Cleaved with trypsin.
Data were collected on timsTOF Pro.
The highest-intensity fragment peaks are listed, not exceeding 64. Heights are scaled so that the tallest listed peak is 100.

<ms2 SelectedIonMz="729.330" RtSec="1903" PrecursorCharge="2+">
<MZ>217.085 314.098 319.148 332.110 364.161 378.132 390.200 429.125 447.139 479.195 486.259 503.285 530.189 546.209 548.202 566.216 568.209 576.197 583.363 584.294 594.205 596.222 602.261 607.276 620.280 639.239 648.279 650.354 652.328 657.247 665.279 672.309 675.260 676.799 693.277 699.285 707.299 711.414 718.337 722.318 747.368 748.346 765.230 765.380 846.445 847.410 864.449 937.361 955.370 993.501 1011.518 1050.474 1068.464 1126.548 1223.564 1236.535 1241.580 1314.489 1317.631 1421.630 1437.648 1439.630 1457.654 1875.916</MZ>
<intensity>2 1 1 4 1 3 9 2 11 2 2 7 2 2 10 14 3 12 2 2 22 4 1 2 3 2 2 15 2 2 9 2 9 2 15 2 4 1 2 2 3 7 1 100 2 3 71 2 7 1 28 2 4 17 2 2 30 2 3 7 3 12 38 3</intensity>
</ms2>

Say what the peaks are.
- y3, 390.200
- y4, 503.285
- y5, 650.354
- y6, 765.380
- y7, 864.449
- y8, 1011.518
- y9, 1126.548
- y10, 1241.580
- b2, 217.085
- b3, 332.110
- b4, 447.139
- b5, 594.205
- b6, 693.277
- b8, 955.370
- b9, 1068.464
- y4-NH3, 486.259
- y6-H2O, 747.368
- y6-NH3, 748.346
- y7-H2O, 846.445
- y8-H2O, 993.501
- y10-H2O, 1223.564
- y11-H2O^2, 676.799
- b3-H2O, 314.098
- b4-H2O, 429.125
- b5-H2O, 576.197
- b6-H2O, 675.260
- b8-H2O, 937.361
- a5, 566.216
- a6, 665.279
- precursor, 1457.654
- int DDF, 378.132

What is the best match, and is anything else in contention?
SEDDFVN[+0.9840]FLNEK, 99%